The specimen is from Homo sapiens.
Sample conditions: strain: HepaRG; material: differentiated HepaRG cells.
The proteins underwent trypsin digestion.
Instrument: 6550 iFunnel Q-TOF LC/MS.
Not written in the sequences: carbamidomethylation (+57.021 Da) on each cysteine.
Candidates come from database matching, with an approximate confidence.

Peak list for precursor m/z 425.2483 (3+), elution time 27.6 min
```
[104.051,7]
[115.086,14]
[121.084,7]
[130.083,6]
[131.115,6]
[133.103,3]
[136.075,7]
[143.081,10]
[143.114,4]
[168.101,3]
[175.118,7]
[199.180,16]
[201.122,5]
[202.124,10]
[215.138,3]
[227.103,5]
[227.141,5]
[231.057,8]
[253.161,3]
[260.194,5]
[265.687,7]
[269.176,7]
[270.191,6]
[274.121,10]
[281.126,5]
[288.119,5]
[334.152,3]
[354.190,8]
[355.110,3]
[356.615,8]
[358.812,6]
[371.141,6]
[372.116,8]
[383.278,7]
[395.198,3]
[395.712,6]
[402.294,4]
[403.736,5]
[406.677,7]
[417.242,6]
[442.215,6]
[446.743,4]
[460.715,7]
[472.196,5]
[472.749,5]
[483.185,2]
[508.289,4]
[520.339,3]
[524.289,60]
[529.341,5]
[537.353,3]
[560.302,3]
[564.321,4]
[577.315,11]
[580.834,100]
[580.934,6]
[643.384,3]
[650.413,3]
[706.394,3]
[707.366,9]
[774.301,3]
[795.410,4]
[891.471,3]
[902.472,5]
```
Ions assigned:
a2+	199.180
y2+	260.194
b5++	269.176
int(LR)	270.191
int(CL)	274.121
b3+	383.278
y4+	520.339
y9++	524.289
b5+	537.353
b10++	564.321
y10++	580.834
y8+	891.471
Suggested sequence: ILRPGGCLFLK
Confidence: strong
Mods: only the fixed ones; Formula: C59H100N16O13S; Precursor error: -11.4 ppm; Matched intensity: 44%; Bonds covered: 7 of 10; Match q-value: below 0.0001; Protein: Anamorsin (CIAPIN1, Q6FI81); Position in protein: 86-96; Taxon: Homo sapiens; Order not fixed by the main ion series: P4-G5, G6-C7, L8-F9